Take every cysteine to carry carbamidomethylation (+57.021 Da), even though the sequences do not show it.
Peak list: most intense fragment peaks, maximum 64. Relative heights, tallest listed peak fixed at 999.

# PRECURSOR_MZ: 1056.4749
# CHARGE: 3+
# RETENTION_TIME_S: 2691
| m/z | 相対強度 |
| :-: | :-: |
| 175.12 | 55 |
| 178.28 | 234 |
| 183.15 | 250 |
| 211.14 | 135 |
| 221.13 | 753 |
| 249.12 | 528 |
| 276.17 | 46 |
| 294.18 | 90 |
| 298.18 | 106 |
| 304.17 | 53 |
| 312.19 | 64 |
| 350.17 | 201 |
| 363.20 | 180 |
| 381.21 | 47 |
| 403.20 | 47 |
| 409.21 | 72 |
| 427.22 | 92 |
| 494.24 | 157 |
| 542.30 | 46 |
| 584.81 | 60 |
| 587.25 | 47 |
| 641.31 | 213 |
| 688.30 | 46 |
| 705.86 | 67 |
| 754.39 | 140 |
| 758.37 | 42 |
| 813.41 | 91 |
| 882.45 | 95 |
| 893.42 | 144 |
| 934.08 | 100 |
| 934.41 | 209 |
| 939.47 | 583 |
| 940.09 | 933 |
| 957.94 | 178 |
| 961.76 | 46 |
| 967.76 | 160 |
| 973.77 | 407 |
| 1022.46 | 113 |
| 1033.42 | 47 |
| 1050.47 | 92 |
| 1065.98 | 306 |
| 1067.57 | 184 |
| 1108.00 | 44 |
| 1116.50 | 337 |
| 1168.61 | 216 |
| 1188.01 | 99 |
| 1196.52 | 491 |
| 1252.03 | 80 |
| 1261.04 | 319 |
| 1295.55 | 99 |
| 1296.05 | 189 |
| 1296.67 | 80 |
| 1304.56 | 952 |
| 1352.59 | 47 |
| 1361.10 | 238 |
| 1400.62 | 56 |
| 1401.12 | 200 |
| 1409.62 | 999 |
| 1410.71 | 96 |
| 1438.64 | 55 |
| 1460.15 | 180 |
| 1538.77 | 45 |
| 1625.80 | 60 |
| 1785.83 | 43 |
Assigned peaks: [(1409.62, "y24++"), (1304.56, "y22++"), (940.09, "y24+++"), (221.13, "a2"), (939.47, "y8"), (249.12, "b2"), (1196.52, "y20++"), (973.77, "y25+++"), (1116.50, "y19++"), (1261.04, "y21++"), (1065.98, "y18++"), (183.15, "int(PL-CO)"), (1361.10, "y23++"), (1168.61, "y10"), (641.31, "y5"), (350.17, "b3"), (1401.12, "y24-NH3++"), (1296.05, "y22-NH3++"), (1067.57, "y9"), (363.20, "y3"), (1460.15, "y25++"), (957.94, "y16++"), (494.24, "y4"), (893.42, "y15++"), (754.39, "y6"), (211.14, "int(PL)"), (1022.46, "y17++"), (298.18, "int(PLS)"), (1188.01, "y20-NH3++"), (1295.55, "y22-H2O++"), (1410.71, "y12"), (882.45, "y7"), (427.22, "int(PLSE)"), (1050.47, "precursor-H2O+++"), (813.41, "y14++"), (294.18, "int(TPL-H2O)"), (1252.03, "y21-H2O++"), (1296.67, "y11"), (705.86, "y12++"), (312.19, "int(TPL)"), (584.81, "y10++"), (1625.80, "y14"), (1400.62, "y24-H2O++"), (175.12, "y1"), (587.25, "int(PLSEC)"), (1352.59, "y23-NH3++"), (276.17, "y2"), (542.30, "b5-H2O"), (688.30, "int(PLSECT)"), (1538.77, "y13"), (1108.00, "y19-NH3++"), (1785.83, "y15"), (758.37, "b7-H2O")]
Leading candidate: TFTPLSECTSEECSQNQTKGQLFMSTR (prob. 99%)
Calculated mass: 3166.4005 Da
Matched intensity: 91%
Cleavages seen: 25 of 26
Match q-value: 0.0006
Protein: DNA replication licensing factor MCM7 (MCM7, P38132)
Location: 277-303

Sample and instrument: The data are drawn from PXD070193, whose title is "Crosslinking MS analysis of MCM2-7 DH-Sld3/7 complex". The sample under study is from Saccharomyces cerevisiae. Recorded for this sample: run type: fraction series; material: purified MCM2-7 double hexamer-Sld3/Sld7 protein complex; treatment: BS3 crosslinking; dose: 5 mM BS3; extract: tryptic peptides, size exclusion enriched crosslinked peptides; fraction: SEC fraction 8. enzyme=trypsin. The spectra were recorded on Orbitrap Fusion Lumos.